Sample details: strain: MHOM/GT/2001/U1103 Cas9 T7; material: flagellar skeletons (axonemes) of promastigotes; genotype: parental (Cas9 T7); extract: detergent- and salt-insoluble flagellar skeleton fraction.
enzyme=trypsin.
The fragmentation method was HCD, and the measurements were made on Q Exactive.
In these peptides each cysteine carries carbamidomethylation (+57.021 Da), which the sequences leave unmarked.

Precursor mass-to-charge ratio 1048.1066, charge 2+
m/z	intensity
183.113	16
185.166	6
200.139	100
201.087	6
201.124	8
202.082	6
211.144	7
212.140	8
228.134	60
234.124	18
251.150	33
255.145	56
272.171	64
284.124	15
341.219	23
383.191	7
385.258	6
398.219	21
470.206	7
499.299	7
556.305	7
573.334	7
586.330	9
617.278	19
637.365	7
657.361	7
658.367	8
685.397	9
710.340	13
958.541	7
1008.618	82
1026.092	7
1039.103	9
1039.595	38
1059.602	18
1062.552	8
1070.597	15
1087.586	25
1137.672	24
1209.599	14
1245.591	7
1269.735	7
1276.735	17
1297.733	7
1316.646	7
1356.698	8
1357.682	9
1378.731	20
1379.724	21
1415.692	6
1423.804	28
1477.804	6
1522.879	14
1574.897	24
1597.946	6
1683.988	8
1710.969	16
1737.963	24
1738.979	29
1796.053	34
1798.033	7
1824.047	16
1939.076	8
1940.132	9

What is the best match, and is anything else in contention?
  NILGGTVFREPIIVSNIPR	high, 99%

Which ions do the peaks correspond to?
183.113 int. TV-H2O
200.139 a2
201.124 int. TV
202.082 int. SN
211.144 int. PI
228.134 b2
255.145 y2-NH3
272.171 y2
341.219 b3
385.258 y3
499.299 y4
556.305 b6
586.330 y5
637.365 b7-H2O
685.397 y6
958.541 b9
1008.618 y9
1039.103 parent-H2O++
1039.595 parent-NH3++
1087.586 b10
1137.672 y10
1269.735 a12
1276.735 y11-NH3
1297.733 b12
1423.804 y12-NH3
1522.879 y13-NH3
1710.969 b16
1737.963 y16-NH3
1738.979 y16-NH3 iso1
1796.053 a17
1824.047 b17

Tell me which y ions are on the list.
y2, y3, y4, y5, y6, y9 and y10.

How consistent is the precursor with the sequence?
Taking 1048.1048 as the calculated m/z, the error equals +1.8 ppm.

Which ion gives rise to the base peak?
m/z 200.139 is identified as a2, representing the first 2 residues (NI), charge 1+, minus CO.